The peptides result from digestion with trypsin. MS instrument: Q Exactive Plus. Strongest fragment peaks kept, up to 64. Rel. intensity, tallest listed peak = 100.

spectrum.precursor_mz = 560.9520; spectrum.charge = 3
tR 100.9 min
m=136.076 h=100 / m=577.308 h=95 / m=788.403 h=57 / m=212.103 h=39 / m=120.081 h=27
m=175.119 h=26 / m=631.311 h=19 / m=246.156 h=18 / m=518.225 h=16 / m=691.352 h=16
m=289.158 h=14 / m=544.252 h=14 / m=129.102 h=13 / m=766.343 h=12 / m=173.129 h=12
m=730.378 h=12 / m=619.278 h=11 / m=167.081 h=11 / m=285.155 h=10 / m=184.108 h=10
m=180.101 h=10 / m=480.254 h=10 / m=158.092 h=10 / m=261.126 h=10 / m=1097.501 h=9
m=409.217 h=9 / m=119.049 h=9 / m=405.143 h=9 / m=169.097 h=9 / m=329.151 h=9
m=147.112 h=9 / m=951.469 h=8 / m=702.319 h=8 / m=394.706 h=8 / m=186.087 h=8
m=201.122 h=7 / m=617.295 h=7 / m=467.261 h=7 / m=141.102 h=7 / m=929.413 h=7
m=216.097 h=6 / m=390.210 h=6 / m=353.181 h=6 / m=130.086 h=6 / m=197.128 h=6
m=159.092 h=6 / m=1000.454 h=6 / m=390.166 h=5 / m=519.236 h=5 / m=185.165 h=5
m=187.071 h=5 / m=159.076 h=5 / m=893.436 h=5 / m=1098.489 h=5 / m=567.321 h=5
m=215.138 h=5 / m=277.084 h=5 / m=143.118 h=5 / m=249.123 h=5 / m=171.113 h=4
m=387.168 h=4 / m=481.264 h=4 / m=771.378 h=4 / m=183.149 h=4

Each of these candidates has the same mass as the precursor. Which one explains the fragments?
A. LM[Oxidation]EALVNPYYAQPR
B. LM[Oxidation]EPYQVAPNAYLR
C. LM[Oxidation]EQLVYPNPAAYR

LM[Oxidation]EQLVYPNPAAYR, option C.

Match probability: 0.98
Peak annotations: imm. Y at 136.076, y5 at 577.308, y7 at 788.403, internal PN at 212.103, y1 at 175.119, b5 at 631.311, b4 at 518.225, y6 at 691.352, y5++ at 289.158, b6 at 730.378, internal PN-CO at 184.108, y4 at 480.254, y1-NH3 at 158.092, b2 at 261.126, y3 at 409.217, internal M[Oxidation]EQ at 405.143, internal PA at 169.097, y8 at 951.469, y7++ at 394.706, internal PA-CO at 141.102, b2-CH4SO at 197.128, b3 at 390.166, b7 at 893.436, internal M[Oxidation]E at 277.084, y7-NH3 at 771.378